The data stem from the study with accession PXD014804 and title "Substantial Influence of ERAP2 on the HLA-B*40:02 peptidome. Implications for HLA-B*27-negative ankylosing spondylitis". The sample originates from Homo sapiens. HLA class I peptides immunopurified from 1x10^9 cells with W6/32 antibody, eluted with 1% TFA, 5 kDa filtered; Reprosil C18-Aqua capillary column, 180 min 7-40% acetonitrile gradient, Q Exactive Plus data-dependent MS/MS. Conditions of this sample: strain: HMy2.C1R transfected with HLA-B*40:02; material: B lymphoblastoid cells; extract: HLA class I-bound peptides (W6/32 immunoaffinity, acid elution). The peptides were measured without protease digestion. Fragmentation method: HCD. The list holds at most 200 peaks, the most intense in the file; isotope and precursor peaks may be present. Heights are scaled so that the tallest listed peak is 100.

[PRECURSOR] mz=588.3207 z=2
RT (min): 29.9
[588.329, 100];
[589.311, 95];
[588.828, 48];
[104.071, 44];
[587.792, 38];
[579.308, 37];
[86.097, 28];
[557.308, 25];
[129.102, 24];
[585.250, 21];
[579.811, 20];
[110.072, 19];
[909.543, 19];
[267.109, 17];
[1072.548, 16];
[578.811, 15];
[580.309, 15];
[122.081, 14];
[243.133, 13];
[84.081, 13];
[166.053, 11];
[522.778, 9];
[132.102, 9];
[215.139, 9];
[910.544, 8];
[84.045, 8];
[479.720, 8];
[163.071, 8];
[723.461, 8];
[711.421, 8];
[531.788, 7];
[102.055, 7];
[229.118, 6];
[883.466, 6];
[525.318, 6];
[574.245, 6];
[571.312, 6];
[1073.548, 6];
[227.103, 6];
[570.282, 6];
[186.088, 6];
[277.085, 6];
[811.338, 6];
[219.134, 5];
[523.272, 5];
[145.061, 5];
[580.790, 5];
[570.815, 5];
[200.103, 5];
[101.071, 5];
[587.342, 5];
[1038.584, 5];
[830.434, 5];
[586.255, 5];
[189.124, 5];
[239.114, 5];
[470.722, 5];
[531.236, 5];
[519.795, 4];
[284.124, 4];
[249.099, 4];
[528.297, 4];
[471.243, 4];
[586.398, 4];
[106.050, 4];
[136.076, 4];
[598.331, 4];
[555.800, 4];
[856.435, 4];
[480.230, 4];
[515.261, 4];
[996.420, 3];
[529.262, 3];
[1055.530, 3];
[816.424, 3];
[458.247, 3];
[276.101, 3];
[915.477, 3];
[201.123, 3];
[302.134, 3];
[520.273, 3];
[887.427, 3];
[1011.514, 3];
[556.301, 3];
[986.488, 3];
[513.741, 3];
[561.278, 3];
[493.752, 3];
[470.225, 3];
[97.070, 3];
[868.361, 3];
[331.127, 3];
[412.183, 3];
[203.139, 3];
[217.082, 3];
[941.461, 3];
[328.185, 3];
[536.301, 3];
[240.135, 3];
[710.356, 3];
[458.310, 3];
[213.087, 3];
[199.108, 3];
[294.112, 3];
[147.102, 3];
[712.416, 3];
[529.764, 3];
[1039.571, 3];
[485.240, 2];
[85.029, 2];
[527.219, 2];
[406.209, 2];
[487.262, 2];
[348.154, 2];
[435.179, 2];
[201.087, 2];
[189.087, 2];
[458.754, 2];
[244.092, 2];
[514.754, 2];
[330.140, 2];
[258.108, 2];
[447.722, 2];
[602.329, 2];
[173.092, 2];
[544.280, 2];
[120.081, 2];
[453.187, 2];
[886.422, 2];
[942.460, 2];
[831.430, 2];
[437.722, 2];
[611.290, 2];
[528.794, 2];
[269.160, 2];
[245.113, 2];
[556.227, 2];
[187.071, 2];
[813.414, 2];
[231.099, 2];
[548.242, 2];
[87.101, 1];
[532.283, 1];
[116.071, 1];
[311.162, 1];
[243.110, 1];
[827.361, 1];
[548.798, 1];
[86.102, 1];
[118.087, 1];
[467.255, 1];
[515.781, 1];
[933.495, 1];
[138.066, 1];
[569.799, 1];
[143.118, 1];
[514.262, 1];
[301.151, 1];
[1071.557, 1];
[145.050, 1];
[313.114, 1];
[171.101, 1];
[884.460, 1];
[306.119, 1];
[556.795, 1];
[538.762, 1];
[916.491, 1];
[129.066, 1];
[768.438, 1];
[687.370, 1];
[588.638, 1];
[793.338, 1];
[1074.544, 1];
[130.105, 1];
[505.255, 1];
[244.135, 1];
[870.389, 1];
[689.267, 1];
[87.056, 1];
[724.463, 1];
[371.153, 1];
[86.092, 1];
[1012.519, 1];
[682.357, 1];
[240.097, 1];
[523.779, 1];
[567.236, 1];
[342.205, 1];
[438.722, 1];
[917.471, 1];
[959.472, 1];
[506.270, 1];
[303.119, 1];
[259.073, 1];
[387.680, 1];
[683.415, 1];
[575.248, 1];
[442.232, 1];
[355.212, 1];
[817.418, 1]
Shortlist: {"HEWHKRVAL": "highly likely, 90%"}
PTMs: none; Formula: C54H82N18O12; Calculated mass: 1174.6360 Da; Precursor error: -7.7 ppm; Explained intensity: 29%; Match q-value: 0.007; Source protein: Pre-mRNA-splicing factor SYF1 (XAB2, Q9HCS7); Residues: 358-366; Protein's organism: Homo sapiens
Labelled peaks:
84.05,immonium E-H2O
84.08,immonium K-NH3
86.10,immonium L/I
87.10,immonium L/I M+1
102.06,immonium E
110.07,immonium H
132.10,y1
203.14,y2
239.11,a2
249.10,b2-H2O
267.11,b2
435.18,b3-H2O
437.72,b6(2+)
453.19,b3
458.31,y4
487.26,b7(2+)
514.26,b8-NH3(2+)
519.80,y8(2+)
522.78,b8(2+)
586.40,y5
588.33,precursor(2+)
588.83,precursor(2+) M+1
723.46,y6
724.46,y6 M+1
856.44,b6-H2O
909.54,y7
910.54,y7 M+1
1038.58,y8